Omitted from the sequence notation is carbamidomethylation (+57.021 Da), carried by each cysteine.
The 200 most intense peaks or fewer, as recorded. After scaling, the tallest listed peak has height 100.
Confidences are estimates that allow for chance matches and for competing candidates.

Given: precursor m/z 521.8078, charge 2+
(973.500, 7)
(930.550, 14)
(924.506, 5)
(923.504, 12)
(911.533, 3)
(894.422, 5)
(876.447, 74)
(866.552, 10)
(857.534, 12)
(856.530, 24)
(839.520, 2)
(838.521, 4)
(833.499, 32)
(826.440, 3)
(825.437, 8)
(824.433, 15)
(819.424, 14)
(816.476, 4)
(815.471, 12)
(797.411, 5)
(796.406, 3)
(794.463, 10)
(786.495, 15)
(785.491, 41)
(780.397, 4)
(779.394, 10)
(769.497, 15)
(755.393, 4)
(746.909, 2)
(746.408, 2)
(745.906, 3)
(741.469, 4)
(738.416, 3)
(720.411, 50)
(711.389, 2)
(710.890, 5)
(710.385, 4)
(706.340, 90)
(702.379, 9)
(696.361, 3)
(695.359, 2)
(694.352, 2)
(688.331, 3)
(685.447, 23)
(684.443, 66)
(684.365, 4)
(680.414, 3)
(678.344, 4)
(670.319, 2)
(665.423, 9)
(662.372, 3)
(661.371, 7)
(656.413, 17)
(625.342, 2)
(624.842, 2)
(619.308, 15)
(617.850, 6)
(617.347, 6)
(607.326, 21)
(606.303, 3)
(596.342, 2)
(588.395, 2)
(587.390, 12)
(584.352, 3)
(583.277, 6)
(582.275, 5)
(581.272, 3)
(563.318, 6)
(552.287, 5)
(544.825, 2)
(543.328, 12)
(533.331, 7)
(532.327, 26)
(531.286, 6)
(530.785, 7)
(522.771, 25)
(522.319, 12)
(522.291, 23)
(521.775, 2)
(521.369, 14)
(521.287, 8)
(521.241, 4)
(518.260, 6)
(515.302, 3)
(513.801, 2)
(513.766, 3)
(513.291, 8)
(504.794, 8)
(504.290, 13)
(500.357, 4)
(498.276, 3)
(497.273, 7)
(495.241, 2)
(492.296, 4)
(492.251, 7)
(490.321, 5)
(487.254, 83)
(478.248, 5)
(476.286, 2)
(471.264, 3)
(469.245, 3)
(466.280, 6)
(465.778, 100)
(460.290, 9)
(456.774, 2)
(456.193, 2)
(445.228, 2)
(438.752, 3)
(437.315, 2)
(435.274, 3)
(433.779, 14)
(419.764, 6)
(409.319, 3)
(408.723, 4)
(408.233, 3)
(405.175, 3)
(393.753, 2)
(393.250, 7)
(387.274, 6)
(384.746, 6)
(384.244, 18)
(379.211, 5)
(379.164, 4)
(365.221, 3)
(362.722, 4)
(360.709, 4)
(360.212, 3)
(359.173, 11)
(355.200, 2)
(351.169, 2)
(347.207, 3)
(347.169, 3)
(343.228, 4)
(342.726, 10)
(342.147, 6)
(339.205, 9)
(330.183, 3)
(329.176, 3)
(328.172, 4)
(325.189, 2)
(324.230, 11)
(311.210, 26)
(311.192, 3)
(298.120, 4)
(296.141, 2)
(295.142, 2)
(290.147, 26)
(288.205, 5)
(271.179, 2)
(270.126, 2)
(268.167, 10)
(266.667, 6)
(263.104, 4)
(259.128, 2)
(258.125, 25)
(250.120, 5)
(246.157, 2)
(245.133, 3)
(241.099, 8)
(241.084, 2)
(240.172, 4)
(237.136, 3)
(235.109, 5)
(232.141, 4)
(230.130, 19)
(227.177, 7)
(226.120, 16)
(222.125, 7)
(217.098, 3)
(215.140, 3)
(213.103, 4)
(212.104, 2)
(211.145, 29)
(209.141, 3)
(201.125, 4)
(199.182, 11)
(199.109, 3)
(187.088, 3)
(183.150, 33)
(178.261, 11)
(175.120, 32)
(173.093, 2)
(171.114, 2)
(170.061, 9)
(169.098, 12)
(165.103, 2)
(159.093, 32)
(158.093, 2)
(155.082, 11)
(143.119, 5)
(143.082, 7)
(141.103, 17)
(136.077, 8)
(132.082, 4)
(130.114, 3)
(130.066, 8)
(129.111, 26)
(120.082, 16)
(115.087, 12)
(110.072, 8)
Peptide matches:
1. WATPSLVIR (99%)
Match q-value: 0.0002; Organism: Rhizobium etli; Order taken from the database: none
What each peak is:
y1-NH3 158.093
Imm-W 159.093
y1 175.120
a2 230.130
b2 258.125
b2 13C 259.128
y2-NH3 271.179
y2 288.205
y6++ 342.726
y6++ 13C 343.228
b3 359.173
y7-H2O++ 384.244
y7-H2O++ 13C 384.746
y3 387.274
y7++ 393.250
y7++ 13C 393.753
y8-H2O++ 419.764
y4 500.357
precursor-NH3++ 513.291
y5 587.390
y5 13C 588.395
y6 684.443
y6 13C 685.447
y7 785.491
y7 13C 786.495
y8-H2O 838.521
y8-H2O 13C 839.520
y8 856.530
y8 13C 857.534

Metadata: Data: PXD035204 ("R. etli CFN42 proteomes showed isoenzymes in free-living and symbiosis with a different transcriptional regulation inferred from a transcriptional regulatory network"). Sample origin: Rhizobium etli CFN 42. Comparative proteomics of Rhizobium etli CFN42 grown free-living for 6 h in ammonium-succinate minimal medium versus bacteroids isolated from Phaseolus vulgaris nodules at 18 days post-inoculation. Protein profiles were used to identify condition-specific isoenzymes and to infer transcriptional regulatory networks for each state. Experimental condition: strain: CFN42; material: bacteroids from root nodules; setting: symbiosis with Phaseolus vulgaris; time: 18 days post-inoculation. The protein sample was treated with trypsin for digestion. Fragment spectra were generated by HCD and measured on LTQ.